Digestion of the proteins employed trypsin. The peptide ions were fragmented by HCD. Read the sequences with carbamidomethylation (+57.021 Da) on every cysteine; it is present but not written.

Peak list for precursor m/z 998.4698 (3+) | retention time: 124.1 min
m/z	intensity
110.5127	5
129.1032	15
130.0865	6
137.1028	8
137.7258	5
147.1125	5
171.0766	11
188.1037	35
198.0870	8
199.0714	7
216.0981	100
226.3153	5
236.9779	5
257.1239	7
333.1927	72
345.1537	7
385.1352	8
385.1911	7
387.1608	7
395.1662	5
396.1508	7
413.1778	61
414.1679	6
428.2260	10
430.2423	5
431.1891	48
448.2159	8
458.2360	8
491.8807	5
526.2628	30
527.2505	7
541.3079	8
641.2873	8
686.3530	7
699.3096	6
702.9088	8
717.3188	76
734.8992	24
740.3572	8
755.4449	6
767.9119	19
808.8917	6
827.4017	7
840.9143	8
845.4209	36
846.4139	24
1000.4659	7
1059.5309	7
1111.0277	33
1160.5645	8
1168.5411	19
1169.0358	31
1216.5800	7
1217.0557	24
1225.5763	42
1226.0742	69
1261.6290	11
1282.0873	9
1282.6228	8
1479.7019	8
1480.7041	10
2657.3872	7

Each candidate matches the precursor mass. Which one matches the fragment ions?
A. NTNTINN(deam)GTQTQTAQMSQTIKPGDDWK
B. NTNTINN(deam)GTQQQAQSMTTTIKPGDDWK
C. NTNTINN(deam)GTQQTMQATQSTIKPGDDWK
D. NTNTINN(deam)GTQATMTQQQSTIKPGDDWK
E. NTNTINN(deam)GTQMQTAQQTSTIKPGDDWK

Option B.

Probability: 98%
Annotated peaks:
mz,ion
147.1125,y1
333.1927,y2
448.2159,y3
717.3188,y6
845.4209,y7
1059.5309,y9
1261.6290,y11
1479.7019,y13
740.3572,y13++
1111.0277,y20++
1168.5411,y21++
1225.5763,y22++
1282.0873,y23++
216.0981,b2
431.1891,b4
129.1032,y1-H2O
130.0865,y1-NH3
699.3096,y6-H2O
827.4017,y7-H2O
1216.5800,y22-H2O++
1217.0557,y22-NH3++
198.0870,b2-H2O
199.0714,b2-NH3
413.1778,b4-H2O
414.1679,b4-NH3
526.2628,b5-H2O
527.2505,b5-NH3
641.2873,b6-NH3
188.1037,a2
257.1239,int. QQ
385.1352,int. PGDD
1169.0358,y21++ isotope
1226.0742,y22++ isotope
1480.7041,y13 isotope